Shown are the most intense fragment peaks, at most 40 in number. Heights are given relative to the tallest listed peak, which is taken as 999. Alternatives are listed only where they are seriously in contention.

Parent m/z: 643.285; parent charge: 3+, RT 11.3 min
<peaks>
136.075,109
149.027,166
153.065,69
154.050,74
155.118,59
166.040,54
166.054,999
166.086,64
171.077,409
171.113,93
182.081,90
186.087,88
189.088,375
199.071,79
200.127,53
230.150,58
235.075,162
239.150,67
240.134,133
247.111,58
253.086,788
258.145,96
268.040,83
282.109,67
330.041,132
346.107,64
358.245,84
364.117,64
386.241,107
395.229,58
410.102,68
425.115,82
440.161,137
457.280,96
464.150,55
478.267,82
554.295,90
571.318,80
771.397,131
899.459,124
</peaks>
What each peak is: 166.054: y1 +M(+15.99) | 253.086: y2 +S | 386.241: b4 | 457.280: b5 +A | 571.318: b6 +N | 771.397: b8 +AE | 899.459: b9 +Q | 189.088: y2-64 | 235.075: y2-18 | 364.117: y3-18 | 554.295: b6-17 | 358.245: a4 | 171.113: internal-AV | 186.087: internal-AN | 230.150: internal-KE-28 | 240.134: internal-KE-18 | 258.145: internal-KE
Candidate sequences:
- KSAVANAEQKEMGDSESM(+15.99) [probable]
PTMs: oxidation on M18; Formula: C75H126N22O33S2; Calculated mass: 1926.8299 Da; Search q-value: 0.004; Precursor neutral mass: 1926.833 Da; Residues whose order the peaks leave open: K1-V4, A7-E8, K10-E16

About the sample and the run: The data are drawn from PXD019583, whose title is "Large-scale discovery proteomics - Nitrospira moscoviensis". The sample derives from Nitrospira moscoviensis. Protein digestion was performed with chymotrypsin. Acquisition instrument: Q Exactive.